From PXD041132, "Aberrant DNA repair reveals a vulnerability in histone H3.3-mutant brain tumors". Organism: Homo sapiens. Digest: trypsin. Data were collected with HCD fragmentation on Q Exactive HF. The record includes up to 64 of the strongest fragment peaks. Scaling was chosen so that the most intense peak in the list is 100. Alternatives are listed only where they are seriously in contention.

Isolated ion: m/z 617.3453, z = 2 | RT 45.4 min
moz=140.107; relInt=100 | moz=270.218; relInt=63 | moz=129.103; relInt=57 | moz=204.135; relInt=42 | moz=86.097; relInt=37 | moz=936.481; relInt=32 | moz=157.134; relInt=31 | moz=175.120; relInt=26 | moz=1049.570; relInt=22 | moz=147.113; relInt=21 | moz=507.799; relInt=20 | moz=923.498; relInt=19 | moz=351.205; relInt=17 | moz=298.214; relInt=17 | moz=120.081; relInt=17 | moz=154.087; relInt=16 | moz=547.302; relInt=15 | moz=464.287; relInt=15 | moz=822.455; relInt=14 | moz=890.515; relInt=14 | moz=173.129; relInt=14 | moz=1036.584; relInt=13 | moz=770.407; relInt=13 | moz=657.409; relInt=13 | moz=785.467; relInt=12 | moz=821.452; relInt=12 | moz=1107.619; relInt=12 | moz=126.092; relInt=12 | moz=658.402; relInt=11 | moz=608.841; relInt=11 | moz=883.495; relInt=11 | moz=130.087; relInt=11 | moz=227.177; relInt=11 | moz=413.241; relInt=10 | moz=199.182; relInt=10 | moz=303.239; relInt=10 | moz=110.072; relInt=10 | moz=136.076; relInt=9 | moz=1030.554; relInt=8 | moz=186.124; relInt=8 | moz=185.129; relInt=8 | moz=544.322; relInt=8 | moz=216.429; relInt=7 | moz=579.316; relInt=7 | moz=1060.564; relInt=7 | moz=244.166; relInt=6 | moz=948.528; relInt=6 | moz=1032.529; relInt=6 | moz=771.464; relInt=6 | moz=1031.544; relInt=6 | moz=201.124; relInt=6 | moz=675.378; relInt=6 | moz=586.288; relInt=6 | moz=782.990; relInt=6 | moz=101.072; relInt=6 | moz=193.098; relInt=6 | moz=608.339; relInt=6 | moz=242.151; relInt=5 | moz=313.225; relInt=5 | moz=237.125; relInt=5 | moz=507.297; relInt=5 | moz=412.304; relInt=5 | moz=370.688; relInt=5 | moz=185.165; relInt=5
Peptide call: K[+56.0262]LDNKDLFGK
Probability: 0.75
Alternative assignments: [+56.0262]-KLDNKDLFGK (0.15)
Localization is not certain.
Taxon: Homo sapiens
Annotated peaks, taking the likeliest candidate: 86.097 is imm L/I, 120.081 is imm F, 129.103 is y1-H2O, 130.087 is y1-NH3, 147.113 is y1, 157.134 is a1, 186.124 is y2-H2O, 204.135 is y2, 270.218 is a2, 298.214 is b2, 351.205 is y3, 413.241 is b3, 464.287 is y4, 579.316 is y5, 608.339 is precursor-H2O²⁺, 770.407 is b6, 821.452 is y7, 883.495 is b7, 936.481 is y8, 1030.554 is b8, 1049.570 is y9